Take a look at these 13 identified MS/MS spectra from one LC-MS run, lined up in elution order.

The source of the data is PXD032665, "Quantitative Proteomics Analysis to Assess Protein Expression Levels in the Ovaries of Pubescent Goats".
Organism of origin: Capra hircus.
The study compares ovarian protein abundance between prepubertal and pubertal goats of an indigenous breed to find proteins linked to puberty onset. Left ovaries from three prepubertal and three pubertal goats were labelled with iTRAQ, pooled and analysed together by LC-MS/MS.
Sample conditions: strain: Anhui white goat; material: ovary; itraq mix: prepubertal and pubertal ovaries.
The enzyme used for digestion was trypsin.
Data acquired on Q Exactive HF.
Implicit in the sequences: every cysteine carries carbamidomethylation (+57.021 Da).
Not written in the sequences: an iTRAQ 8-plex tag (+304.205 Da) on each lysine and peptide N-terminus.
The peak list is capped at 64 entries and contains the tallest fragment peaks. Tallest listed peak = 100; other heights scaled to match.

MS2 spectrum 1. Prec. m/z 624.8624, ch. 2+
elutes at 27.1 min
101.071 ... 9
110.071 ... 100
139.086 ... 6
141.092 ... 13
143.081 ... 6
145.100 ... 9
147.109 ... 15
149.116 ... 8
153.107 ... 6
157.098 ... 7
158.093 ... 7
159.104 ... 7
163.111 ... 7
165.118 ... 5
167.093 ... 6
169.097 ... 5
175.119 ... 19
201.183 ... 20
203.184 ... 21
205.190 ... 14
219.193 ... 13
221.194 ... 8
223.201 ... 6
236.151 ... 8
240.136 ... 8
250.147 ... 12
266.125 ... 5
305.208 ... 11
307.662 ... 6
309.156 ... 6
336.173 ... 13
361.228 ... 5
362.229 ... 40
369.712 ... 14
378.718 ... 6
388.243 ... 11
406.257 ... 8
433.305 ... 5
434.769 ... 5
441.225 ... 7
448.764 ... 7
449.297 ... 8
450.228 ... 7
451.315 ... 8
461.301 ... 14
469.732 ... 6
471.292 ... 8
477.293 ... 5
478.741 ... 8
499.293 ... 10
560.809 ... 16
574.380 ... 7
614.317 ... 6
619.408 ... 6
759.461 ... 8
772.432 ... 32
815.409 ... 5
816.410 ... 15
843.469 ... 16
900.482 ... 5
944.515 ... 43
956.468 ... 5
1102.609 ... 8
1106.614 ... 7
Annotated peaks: 175.119 y1, 772.432 y8, 843.469 y9, 406.257 b1, 477.293 b2, 158.093 y1-NH3
Best hit: TAPAASLASR
Conf.: strong, 90%
Formula: C46[13C]7H93N16[15N]O17; Theoretical neutral mass: 1247.7141 Da; Bond coverage: 3 of 9; Stretches of unproven order: P3-S9

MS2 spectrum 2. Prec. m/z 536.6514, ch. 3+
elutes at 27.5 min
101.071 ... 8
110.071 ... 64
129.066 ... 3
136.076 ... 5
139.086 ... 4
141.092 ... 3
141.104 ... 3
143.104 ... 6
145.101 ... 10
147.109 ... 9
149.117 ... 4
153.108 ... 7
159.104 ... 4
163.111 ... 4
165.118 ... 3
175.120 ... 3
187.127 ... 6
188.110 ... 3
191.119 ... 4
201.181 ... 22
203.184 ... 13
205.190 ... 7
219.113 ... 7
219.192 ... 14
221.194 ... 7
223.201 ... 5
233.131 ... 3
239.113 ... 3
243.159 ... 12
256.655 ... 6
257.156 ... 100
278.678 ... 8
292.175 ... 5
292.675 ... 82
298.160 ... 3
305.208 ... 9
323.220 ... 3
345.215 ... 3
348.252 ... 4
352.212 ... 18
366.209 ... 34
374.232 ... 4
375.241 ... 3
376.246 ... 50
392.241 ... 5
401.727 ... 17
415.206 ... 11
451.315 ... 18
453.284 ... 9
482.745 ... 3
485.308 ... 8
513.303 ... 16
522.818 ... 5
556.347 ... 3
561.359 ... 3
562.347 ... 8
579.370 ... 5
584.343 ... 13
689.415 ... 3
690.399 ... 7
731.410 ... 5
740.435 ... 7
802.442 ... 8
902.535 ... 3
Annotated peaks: 451.315 y1, 579.370 y2, 376.246 b1, 513.303 b2, 257.156 b2++, 584.343 b3, 292.675 b3++, 731.410 b4, 366.209 b4++, 802.442 b5, 401.727 b5++, 561.359 y2-H2O, 562.347 y2-NH3, 690.399 y3-NH3, 348.252 a1, 485.308 a2, 556.347 a3, 191.119 AF-CO internal, 219.113 AF internal, 101.071 imm Q, 110.071 imm H, 305.208 whole tag
Best hit: AHAFAVQQK
Conf.: very strong, 99%
Formula: C59[13C]14H118N20[15N]2O18; Theoretical neutral mass: 1606.9405 Da; Bond coverage: 7 of 8; Stretches of unproven order: V6-Q7

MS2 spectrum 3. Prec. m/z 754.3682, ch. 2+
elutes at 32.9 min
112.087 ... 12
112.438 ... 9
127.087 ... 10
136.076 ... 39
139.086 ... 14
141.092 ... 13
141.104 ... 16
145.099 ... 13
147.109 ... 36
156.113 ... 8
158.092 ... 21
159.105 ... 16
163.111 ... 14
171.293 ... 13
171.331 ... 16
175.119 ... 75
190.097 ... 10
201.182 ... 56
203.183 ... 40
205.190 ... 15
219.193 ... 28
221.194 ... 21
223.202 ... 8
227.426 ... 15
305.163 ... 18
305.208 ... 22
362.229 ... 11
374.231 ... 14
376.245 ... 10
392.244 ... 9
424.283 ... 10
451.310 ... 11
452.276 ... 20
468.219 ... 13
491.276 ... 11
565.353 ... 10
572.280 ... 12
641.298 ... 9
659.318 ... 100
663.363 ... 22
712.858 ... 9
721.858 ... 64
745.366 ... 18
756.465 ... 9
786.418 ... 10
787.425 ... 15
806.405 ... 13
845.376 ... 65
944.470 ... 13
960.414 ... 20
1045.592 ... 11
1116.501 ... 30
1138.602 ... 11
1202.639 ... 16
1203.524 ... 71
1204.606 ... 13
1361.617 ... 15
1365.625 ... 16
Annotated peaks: 175.119 y1, 572.280 y4, 659.318 y5, 845.376 y7, 960.414 y8, 1116.501 y10, 392.244 b1, 663.363 b4, 158.092 y1-NH3, 305.163 y2-NH3, 468.219 y3-NH3, 641.298 y5-H2O, 745.366 precursor-H2O++, 112.087 imm R-NH3, 136.076 imm Y
Best hit: SGVDADSSYFR
Conf.: very strong, 99%
Formula: C58[13C]7H98N17[15N]O23; Theoretical neutral mass: 1506.7257 Da; Bond coverage: 6 of 10; Stretches of unproven order: G2-V3, A5-D6, S8-F10

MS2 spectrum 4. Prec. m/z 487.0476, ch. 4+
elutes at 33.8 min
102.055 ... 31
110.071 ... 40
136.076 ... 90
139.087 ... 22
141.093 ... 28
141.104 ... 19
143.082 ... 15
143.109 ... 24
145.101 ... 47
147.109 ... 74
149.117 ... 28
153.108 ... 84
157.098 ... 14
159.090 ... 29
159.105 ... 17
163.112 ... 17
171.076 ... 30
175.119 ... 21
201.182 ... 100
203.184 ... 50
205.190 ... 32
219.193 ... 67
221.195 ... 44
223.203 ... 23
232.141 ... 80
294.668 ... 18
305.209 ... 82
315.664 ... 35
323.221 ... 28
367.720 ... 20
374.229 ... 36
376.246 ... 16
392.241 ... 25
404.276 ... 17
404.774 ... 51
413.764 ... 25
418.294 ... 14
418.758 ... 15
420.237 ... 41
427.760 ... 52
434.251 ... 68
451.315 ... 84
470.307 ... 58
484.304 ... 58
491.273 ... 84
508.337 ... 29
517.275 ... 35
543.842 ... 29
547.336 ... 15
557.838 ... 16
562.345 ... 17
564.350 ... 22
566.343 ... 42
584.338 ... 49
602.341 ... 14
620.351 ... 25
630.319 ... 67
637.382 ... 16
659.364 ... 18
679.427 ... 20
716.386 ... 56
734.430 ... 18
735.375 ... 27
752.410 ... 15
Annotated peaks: 451.315 y1, 566.343 y2, 679.427 y3, 404.276 y5+++, 392.241 b1, 620.351 b3, 735.375 b4, 584.338 b5++, 602.341 b3-H2O, 305.209 whole tag
Best hit: SLDDKVLDK
Conf.: strong, 90%
Formula: C65[13C]21H149N20[15N]3O26; Theoretical neutral mass: 1944.1660 Da; Bond coverage: 7 of 8; Stretches of unproven order: L2-D3

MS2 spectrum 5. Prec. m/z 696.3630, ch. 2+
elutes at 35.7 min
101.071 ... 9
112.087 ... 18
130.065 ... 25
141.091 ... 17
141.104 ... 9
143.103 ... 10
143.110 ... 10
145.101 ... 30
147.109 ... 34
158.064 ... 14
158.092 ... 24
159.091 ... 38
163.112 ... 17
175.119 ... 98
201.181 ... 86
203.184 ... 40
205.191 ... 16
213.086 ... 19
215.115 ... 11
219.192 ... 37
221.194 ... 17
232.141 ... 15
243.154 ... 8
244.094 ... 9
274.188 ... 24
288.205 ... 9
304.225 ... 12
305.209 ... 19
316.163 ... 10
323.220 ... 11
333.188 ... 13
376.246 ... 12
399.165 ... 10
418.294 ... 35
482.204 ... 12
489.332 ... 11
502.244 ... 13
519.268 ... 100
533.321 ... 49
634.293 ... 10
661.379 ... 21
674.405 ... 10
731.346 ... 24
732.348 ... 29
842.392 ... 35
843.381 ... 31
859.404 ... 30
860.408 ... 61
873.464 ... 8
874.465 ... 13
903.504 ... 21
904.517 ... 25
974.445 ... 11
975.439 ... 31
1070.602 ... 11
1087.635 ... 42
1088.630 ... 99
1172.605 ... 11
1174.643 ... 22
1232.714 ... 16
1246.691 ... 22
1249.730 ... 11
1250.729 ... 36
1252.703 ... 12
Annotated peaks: 175.119 y1, 232.141 y2, 333.188 y3, 519.268 y4, 634.293 y5, 731.346 y6, 859.404 y7, 974.445 y8, 418.294 b1, 533.321 b2, 661.379 b3, 873.464 b5, 158.092 y1-NH3, 215.115 y2-NH3, 316.163 y3-NH3, 502.244 y4-NH3, 842.392 y7-NH3, 399.165 PDW internal, 101.071 imm Q, 112.087 imm R-NH3, 159.091 imm W
Best hit: LDQPDWTGR
Conf.: very strong, 99%
Formula: C54[13C]7H94N17[15N]O19; Theoretical neutral mass: 1390.7148 Da; Bond coverage: 8 of 8; Stretches of unproven order: none

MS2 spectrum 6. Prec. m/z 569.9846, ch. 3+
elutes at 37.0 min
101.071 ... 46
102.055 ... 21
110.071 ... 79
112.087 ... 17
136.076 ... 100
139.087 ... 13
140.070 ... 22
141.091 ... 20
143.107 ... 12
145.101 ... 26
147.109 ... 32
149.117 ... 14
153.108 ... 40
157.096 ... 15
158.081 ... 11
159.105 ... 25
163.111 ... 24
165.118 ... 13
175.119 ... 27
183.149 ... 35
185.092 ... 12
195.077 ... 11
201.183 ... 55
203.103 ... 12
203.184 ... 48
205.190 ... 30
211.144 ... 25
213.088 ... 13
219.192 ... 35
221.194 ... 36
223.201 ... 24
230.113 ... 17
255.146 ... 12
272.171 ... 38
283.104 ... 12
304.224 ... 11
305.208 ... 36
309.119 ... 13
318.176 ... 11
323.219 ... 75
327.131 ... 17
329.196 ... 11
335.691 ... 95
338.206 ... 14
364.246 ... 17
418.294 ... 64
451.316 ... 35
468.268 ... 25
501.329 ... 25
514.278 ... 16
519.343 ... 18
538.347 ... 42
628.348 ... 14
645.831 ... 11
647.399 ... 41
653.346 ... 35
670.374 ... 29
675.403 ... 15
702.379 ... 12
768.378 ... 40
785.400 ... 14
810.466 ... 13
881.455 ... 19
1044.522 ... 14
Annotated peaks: 175.119 y1, 272.171 y2, 670.374 y6, 335.691 y6++, 785.400 y7, 645.831 y11++, 418.294 b1, 519.343 b2, 647.399 b3, 810.466 b4, 255.146 y2-NH3, 468.268 y4-NH3, 653.346 y6-NH3, 768.378 y7-NH3, 881.455 y8-NH3, 1044.522 y9-NH3, 501.329 b2-H2O, 101.071 imm Q, 112.087 imm R-NH3, 136.076 imm Y
Best hit: LTQYIDGQGRPR
Conf.: very strong, 99%
Formula: C67[13C]7H122N23[15N]O22; Theoretical neutral mass: 1706.9371 Da; Bond coverage: 8 of 11; Stretches of unproven order: G7-R10

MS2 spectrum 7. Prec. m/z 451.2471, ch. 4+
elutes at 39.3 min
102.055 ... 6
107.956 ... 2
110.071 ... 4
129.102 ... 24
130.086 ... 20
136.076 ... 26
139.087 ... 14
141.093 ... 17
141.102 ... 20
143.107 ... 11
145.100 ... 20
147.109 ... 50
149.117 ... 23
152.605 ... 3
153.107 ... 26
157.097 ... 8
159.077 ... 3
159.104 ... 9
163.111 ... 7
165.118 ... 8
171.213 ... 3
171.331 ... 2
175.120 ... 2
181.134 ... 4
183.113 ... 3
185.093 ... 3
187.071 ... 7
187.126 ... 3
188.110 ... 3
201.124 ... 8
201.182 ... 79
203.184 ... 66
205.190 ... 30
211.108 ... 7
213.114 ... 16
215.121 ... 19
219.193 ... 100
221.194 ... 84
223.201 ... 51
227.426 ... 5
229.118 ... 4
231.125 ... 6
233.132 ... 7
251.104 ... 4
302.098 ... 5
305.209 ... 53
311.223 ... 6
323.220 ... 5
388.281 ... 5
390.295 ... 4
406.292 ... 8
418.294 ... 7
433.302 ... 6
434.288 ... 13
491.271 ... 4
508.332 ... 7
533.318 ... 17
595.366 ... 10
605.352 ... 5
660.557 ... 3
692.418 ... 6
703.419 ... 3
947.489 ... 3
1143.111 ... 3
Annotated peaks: 508.332 y2, 595.366 y3, 692.418 y4, 418.294 b1, 533.318 b2, 703.419 b4, 947.489 b6, 433.302 y1-H2O, 434.288 y1-NH3, 390.295 a1, 102.055 imm E, 136.076 imm Y, 305.209 whole tag
Best hit: LDLGEDYPSGK
Conf.: strong, 90%
Formula: C66[13C]14H128N18[15N]2O26; Theoretical neutral mass: 1800.9719 Da; Bond coverage: 7 of 10; Stretches of unproven order: L3-G4, E5-D6, G10-K11

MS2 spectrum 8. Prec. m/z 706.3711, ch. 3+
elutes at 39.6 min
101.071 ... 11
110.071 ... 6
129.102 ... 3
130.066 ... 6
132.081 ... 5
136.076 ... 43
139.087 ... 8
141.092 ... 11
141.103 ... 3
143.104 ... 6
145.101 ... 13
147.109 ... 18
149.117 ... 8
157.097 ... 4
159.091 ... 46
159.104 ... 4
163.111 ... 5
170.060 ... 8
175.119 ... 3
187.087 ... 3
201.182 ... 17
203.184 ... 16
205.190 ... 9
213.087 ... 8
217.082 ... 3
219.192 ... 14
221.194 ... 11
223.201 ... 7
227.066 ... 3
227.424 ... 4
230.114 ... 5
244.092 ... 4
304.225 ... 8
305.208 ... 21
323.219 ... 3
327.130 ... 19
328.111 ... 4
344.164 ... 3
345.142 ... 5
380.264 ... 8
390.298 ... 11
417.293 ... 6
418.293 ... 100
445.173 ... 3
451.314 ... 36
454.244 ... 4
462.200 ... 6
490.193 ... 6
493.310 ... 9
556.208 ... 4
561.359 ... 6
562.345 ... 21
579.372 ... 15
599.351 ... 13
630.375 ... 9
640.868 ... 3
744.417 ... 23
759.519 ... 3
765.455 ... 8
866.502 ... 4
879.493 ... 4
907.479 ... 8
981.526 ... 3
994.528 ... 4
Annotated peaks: 451.314 y1, 579.372 y2, 765.455 y3, 866.502 y4, 981.526 y5, 418.293 b1, 630.375 b3, 744.417 b4, 907.479 b5, 562.345 y2-NH3, 390.298 a1, 213.087 PD internal, 217.082 DT internal, 230.114 TQ internal, 244.092 QD internal, 327.130 PDN internal, 345.142 TQD internal, 490.193 PDNY internal, 101.071 imm Q, 136.076 imm Y, 159.091 imm W
Best hit: LPDNYTQDTWQK
Conf.: very strong, 99%
Formula: C81[13C]14H145N23[15N]2O29; Theoretical neutral mass: 2116.1050 Da; Bond coverage: 9 of 11; Stretches of unproven order: P2-D3, T6-Q7

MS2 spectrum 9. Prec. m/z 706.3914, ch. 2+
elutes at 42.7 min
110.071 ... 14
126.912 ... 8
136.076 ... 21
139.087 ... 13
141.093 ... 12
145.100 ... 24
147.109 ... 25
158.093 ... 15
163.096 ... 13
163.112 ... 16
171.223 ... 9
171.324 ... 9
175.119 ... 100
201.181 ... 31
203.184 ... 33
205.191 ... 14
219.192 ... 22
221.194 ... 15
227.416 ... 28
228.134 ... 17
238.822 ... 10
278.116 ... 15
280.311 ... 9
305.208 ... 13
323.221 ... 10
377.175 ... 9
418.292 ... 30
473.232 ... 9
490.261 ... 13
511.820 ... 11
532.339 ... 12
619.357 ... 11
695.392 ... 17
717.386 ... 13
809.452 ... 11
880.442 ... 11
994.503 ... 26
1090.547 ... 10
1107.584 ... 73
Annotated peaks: 175.119 y1, 377.175 y3, 490.261 y4, 717.386 y6, 880.442 y7, 994.503 y8, 418.292 b1, 532.339 b2, 695.392 b3, 809.452 b4, 158.093 y1-NH3, 473.232 y4-NH3, 136.076 imm Y
Best hit: LNYNLLSDR
Conf.: very strong, 99%
Formula: C55[13C]7H102N17[15N]O19; Theoretical neutral mass: 1410.7774 Da; Bond coverage: 7 of 8; Stretches of unproven order: S7-D8

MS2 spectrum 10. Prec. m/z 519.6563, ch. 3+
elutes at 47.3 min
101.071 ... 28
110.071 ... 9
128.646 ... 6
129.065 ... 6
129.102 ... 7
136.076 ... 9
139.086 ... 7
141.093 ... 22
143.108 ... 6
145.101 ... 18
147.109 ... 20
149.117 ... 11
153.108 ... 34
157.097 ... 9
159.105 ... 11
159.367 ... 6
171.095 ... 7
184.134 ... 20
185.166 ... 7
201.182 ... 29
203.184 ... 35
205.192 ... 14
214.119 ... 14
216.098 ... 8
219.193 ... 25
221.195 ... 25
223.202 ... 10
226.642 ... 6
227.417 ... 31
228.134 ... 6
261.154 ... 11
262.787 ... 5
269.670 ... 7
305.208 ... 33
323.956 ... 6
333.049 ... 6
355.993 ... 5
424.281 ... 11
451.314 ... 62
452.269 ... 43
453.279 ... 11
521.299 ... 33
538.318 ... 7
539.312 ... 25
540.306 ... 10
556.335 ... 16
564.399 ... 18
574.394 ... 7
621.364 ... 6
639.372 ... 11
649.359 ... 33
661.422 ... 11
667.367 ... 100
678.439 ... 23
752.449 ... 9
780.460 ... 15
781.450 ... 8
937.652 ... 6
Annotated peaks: 451.314 y1, 564.399 y2, 678.439 y3, 539.312 b2, 667.367 b3, 780.460 b4, 661.422 y3-NH3, 521.299 b2-H2O, 649.359 b3-H2O, 424.281 a1, 639.372 a3, 101.071 imm Q, 305.208 whole tag
Best hit: FSQIVNLK
Conf.: very strong, 99%
Formula: C58[13C]14H121N17[15N]2O18; Theoretical neutral mass: 1555.9547 Da; Bond coverage: 6 of 7; Stretches of unproven order: F1-S2

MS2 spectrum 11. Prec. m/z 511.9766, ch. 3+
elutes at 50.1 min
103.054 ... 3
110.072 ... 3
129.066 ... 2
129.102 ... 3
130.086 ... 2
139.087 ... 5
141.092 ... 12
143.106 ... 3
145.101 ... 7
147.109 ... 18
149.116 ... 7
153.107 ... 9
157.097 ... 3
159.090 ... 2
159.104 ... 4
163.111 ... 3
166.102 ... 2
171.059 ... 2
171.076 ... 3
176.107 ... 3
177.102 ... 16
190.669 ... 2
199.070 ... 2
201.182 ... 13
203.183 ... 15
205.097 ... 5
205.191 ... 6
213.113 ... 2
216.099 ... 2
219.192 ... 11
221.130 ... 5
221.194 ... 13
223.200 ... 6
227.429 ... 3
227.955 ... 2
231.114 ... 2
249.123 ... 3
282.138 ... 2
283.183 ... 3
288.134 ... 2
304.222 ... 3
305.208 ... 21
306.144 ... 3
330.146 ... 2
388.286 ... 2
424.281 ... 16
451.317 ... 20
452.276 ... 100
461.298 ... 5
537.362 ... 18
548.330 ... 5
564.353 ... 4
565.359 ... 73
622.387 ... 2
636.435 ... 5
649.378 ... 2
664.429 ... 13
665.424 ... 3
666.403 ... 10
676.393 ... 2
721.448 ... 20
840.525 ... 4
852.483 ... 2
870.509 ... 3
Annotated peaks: 451.317 y1, 283.183 y2++, 666.403 y3, 452.276 b1, 565.359 b2, 664.429 b3, 721.448 b4, 548.330 y2-NH3, 649.378 y3-NH3, 852.483 y5-H2O, 424.281 a1, 537.362 a2, 636.435 a3, 129.102 VG-CO internal, 157.097 VG internal, 177.102 GF-CO internal, 205.097 GF internal, 249.123 FT internal, 288.134 GFT-H2O internal, 306.144 GFT internal, 305.208 whole tag
Best hit: FLVGFTNK
Conf.: very strong, 99%
Formula: C59[13C]14H116N16[15N]2O17; Theoretical neutral mass: 1532.9176 Da; Bond coverage: 7 of 7; Stretches of unproven order: none

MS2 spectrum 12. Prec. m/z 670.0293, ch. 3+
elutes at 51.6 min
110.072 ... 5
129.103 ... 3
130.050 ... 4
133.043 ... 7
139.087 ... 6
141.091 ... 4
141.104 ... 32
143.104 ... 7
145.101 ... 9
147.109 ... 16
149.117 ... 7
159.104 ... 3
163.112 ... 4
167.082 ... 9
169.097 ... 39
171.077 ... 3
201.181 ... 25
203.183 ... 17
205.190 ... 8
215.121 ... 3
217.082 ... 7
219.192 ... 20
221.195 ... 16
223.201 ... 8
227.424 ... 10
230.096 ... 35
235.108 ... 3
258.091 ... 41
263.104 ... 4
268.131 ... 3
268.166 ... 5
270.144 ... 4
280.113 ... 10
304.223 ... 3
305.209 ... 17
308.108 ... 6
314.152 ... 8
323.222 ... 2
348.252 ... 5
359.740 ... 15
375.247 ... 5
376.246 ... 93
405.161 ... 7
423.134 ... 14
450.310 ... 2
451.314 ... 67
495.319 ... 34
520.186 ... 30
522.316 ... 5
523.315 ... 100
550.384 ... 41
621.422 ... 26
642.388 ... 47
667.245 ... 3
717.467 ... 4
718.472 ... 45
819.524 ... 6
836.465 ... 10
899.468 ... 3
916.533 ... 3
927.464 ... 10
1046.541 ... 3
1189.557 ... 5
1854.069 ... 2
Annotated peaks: 451.314 y1, 550.384 y2, 621.422 y3, 718.472 y4, 359.740 y4++, 819.524 y5, 376.246 b1, 523.315 b2, 927.464 b5, 1189.557 b7, 916.533 y6-H2O, 348.252 a1, 495.319 a2, 642.388 a3, 899.468 a5, 169.097 PA internal, 217.082 DT internal, 230.096 PC-CO internal, 258.091 PC internal, 268.166 PAV internal, 270.144 TPA internal, 423.134 CFD internal, 520.186 PCFD internal, 133.043 imm C(cam), 305.209 whole tag
Best hit: AFFPCFDTPAVK
Conf.: very strong, 99%
Formula: C81[13C]14H142N20[15N]2O23S; Theoretical neutral mass: 2007.0749 Da; Bond coverage: 8 of 11; Stretches of unproven order: F3-C5, F6-D7

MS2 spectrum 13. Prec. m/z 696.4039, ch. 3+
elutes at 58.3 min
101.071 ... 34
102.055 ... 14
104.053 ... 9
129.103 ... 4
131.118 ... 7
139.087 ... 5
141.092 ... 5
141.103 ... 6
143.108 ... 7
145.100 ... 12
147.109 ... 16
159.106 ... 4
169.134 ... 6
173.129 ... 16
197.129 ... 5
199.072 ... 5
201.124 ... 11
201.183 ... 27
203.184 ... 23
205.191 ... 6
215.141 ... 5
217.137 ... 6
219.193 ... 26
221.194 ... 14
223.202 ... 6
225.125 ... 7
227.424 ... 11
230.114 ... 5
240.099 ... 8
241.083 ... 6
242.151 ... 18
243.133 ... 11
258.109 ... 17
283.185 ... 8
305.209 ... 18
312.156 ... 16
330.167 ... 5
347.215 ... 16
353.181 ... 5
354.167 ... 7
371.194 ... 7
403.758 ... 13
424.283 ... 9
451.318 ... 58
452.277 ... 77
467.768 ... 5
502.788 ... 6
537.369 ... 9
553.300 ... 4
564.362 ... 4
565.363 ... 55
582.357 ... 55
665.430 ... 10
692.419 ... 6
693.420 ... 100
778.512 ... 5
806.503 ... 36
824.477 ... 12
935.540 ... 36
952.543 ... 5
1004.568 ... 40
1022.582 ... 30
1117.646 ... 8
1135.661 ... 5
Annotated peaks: 451.318 y1, 582.357 y2, 824.477 y4, 952.543 y5, 452.277 b1, 565.363 b2, 693.420 b3, 806.503 b4, 935.540 b5, 1022.582 b6, 1135.661 b7, 467.768 y5-H2O++, 1004.568 b6-H2O, 1117.646 b7-H2O, 424.283 a1, 537.369 a2, 665.430 a3, 778.512 a4, 173.129 SL-CO internal, 201.124 SL internal, 225.125 LE-H2O internal, 230.114 QE-CO internal, 240.099 QE-H2O internal, 242.151 LQ internal, 243.133 LE internal, 258.109 QE internal, 312.156 LES-H2O internal, 330.167 LES internal, 353.181 QLE-H2O internal, 371.194 QLE internal, 101.071 imm Q, 102.055 imm E, 104.053 imm M, 305.209 whole tag
Best hit: FLQLESLQELMK
Conf.: very strong, 99%
Formula: C81[13C]14H159N21[15N]2O26S; Theoretical neutral mass: 2086.1958 Da; Bond coverage: 10 of 11; Stretches of unproven order: E9-L10